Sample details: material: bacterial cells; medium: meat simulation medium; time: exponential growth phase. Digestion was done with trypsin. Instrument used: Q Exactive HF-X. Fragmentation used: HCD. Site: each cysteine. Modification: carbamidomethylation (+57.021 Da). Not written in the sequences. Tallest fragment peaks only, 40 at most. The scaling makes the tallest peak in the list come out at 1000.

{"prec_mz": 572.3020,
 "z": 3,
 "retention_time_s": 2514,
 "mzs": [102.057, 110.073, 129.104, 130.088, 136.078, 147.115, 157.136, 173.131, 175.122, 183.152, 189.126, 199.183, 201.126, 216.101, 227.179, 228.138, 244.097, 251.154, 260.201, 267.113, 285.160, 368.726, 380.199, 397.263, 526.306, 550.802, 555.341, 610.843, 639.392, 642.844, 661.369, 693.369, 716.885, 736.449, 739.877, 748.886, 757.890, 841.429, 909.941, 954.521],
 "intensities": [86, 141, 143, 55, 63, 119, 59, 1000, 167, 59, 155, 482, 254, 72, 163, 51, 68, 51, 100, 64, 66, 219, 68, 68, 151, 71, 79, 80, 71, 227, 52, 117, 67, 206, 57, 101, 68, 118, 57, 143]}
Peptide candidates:
* SLETPSHENVTIM(ox)LK | fairly confident, 90%
Theoretical neutral mass: 1713.8607 Da
Matched intensity: 52%
Bonds covered: 6 of 14
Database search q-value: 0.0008
Observed mass: 1713.884 Da
Residues the ladder does not order: S1-L2, P5-S6, H7-M13
Fragment assignments:
- y1, 147.115
- y2, 260.201
- y9++, 550.802
- y11++, 642.844
- y12++, 693.369
- y13++, 757.890
- b2, 201.126
- y1-H2O, 129.104
- y1-NH3, 130.088
- y11-CH4SO++, 610.843
- y12-CH4SO++, 661.369
- y13-H2O++, 748.886
- a2, 173.131
- internal EN-CO, 216.101
- internal EN, 244.097
- internal HE, 267.113
- Imm-E, 102.057
- Imm-H, 110.073
Likely also present: ILNEECQHLDEGNPIEHIK [z=4] - b2 227.179, y3 397.263, y4 526.306, y5 639.392, y6 736.449